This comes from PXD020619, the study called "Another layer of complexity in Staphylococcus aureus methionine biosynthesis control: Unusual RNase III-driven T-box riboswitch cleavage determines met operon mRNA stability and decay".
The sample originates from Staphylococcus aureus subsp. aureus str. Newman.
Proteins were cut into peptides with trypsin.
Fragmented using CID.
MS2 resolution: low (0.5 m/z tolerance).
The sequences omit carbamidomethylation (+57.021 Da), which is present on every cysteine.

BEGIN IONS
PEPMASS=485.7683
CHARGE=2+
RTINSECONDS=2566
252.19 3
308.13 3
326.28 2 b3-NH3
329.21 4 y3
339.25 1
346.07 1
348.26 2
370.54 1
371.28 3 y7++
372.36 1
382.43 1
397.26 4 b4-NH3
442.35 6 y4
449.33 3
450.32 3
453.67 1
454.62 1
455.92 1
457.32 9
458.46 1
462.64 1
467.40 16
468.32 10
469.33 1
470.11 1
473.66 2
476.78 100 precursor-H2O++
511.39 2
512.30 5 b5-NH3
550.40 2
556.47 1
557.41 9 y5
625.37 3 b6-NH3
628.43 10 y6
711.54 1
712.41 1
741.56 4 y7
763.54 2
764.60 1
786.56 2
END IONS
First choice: QTIADLSSK(+8)
How sure: very high
Molecular formula: C34[13C]6H71N9[15N]2O16
Calculated mass: 969.5222 Da
Mass error: -0.2 ppm
Matched intensity: 66%
Bonds covered: 5 of 8
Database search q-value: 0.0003
Protein: Triosephosphate isomerase (tpiA, A6QF83)
Protein positions: 194-202
Species: Staphylococcus aureus
Residues the ladder does not order: Q1-T2, S7-K9